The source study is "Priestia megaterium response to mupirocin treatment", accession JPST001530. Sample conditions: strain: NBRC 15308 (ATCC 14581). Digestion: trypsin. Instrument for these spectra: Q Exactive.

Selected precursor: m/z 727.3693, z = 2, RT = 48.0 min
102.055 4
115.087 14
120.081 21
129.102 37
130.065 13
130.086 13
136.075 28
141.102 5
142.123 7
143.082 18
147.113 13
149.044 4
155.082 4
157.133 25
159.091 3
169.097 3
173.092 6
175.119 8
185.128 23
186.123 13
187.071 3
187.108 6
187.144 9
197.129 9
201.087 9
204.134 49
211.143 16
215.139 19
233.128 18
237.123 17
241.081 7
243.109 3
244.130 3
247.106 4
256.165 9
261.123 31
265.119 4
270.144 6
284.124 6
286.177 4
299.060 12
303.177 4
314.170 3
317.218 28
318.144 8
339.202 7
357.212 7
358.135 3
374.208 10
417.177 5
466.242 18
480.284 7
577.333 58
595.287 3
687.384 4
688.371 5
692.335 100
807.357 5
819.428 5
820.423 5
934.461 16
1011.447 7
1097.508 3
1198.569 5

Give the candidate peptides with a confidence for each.
AALTYDNQPYLGK (99%)

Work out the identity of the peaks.
147.11	y1
204.13	y2
317.22	y3
480.28	y4
577.33	y5
819.43	y7
934.46	y8
1198.57	y10
143.08	b2
256.17	b3
357.21	b4
129.10	y1-H2O
130.09	y1-NH3
186.12	y2-H2O
187.11	y2-NH3
688.37	y6-NH3
339.20	b4-H2O
115.09	a2
286.18	int(ALT)
358.14	int(DNQ)
374.21	int(PYL)
136.08	Imm-Y

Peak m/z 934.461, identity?
At m/z 934.461: y8, corresponding to the last 8 residues (DNQPYLGK), charge 1+.

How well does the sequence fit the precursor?
With a calculated m/z of 727.3697, the error comes to -0.6 ppm.

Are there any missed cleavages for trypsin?
Zero.